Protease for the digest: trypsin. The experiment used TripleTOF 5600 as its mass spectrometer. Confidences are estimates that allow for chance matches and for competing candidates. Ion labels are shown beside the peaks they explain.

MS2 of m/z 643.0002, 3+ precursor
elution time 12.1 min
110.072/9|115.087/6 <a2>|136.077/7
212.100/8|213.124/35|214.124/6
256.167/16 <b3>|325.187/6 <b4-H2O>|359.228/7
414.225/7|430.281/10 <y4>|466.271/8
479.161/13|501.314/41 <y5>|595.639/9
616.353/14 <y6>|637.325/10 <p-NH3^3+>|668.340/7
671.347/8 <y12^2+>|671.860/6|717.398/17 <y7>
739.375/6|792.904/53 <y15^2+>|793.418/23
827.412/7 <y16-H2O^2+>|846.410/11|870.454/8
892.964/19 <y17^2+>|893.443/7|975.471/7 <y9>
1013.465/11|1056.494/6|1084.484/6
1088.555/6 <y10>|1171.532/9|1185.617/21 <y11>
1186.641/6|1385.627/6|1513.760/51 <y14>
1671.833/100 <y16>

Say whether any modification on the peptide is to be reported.
No reportable modification.

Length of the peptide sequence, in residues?
Number of residues: 19.

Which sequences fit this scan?
AALSAGDRPLEETDAAAIR
Probability correct: 0.99

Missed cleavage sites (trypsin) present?
Zero.

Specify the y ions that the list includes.
y4, y5, y6, y7, y9, y10, y11, y12, y14, y15, y16 and y17.